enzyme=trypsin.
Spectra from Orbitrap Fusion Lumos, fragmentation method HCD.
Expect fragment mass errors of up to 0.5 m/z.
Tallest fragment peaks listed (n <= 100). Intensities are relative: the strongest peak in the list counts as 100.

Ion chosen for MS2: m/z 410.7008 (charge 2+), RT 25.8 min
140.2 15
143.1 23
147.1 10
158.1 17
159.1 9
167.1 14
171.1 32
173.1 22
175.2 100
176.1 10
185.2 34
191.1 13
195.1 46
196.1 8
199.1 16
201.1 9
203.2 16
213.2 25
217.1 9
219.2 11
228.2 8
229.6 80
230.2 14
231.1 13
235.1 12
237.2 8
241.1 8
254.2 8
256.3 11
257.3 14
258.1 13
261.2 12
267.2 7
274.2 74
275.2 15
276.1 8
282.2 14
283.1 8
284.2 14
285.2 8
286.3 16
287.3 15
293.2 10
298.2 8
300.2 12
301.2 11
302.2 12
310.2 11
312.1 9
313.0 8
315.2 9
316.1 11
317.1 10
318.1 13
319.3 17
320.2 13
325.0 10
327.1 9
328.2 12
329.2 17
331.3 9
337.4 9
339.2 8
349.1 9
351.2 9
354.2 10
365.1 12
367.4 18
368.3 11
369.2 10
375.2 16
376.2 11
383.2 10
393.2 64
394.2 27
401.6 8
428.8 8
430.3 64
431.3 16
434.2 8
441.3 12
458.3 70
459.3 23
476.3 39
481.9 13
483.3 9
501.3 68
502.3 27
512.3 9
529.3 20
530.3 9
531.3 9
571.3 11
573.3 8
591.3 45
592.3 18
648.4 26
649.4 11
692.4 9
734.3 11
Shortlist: {"GDFATRGP": 0.60, "something else": 0.40}
Measured neutral mass: 819.387 Da
Assigned peaks: 173.1 b2 or y2; 302.2 b3-H2O; 320.2 b3; 329.2 y3; 401.6 parent-H2O++; 430.3 y4; 431.3 y4 isotope; 501.3 y5; 502.3 y5 isotope; 648.4 y6 or b6